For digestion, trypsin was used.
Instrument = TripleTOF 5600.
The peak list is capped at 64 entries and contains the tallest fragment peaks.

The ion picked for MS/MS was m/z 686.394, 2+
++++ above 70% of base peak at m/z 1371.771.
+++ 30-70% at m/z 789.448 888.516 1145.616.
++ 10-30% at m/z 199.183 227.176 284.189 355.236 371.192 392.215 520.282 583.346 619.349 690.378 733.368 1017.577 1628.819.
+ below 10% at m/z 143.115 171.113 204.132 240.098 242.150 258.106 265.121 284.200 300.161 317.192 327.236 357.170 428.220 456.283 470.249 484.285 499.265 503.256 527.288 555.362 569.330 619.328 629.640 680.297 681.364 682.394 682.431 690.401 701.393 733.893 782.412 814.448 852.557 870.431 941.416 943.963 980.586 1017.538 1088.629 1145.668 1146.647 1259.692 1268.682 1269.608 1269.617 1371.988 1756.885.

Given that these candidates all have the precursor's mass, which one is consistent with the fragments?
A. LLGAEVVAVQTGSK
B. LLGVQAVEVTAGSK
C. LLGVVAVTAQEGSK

(A)
Number of matched b and y ions: 14 for A, 3 for B and 3 for C.

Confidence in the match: confident, 99%
Explained peaks: 392.215 (y4); 520.282 (y5); 619.349 (y6); 690.378 (y7); 789.448 (y8); 888.516 (y9); 1017.577 (y10); 1145.616 (y12); 227.176 (b2); 284.200 (b3); 355.236 (b4); 484.285 (b5); 583.346 (b6); 980.586 (b10); 503.256 (y5-NH3); 199.183 (a2); 456.283 (a5); 171.113 (internal LG); 242.150 (internal LGA); 371.192 (internal LGAE)